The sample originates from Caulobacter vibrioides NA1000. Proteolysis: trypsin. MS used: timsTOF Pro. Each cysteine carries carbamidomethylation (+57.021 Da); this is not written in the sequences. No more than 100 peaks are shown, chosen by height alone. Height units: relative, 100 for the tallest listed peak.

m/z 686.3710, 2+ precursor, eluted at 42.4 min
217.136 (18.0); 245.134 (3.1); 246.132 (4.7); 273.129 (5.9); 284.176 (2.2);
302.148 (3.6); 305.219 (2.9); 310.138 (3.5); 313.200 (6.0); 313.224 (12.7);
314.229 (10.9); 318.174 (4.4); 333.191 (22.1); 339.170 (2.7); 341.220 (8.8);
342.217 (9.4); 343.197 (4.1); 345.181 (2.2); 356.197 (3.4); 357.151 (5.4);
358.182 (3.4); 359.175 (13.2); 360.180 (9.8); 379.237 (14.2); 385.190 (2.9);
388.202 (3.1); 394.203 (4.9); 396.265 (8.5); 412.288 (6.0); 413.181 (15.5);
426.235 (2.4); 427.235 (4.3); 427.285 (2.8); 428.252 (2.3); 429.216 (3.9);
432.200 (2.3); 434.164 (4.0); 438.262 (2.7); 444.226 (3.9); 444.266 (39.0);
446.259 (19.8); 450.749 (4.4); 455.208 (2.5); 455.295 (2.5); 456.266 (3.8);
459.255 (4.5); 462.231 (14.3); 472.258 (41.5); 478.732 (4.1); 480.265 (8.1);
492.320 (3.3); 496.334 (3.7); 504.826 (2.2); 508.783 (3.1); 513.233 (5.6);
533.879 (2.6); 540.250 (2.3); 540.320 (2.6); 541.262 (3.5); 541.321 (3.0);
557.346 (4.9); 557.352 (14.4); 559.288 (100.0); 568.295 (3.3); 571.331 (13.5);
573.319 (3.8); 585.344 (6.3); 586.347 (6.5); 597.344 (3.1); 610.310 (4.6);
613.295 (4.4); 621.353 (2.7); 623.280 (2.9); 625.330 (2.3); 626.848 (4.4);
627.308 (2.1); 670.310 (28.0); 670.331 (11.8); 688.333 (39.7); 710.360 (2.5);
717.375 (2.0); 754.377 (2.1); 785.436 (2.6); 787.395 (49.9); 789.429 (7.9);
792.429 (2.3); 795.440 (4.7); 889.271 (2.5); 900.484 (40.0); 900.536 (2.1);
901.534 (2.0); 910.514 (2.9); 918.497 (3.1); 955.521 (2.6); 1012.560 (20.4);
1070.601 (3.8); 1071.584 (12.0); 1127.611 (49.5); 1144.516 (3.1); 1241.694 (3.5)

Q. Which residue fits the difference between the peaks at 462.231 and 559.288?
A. The gap comes to 97.057. The residue that fits is proline (P), residue mass 97.053.

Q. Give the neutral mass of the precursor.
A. 1370.727 Da, the result of (m/z minus 1.00728) times 2.

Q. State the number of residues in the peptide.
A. 12 residues long.

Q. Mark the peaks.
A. 217.136 a2, 245.134 b2, 302.148 b3, 333.191 y2, 341.220 int(LGGL), 359.175 b4, 385.190 y6-H2O^2, 394.203 y6^2, 413.181 int(PEW), 444.226 y3-H2O, 444.266 a5, 450.749 y7^2, 462.231 y3, 472.258 b5, 557.346 a6, 559.288 y4, 585.344 b6, 670.310 y5-H2O, 688.333 y5, 787.395 y6, 795.440 b8-H2O, 900.484 y7, 910.514 b9, 1070.601 y9, 1127.611 y10

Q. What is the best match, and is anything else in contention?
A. MLGGLIVEPEWK (99%)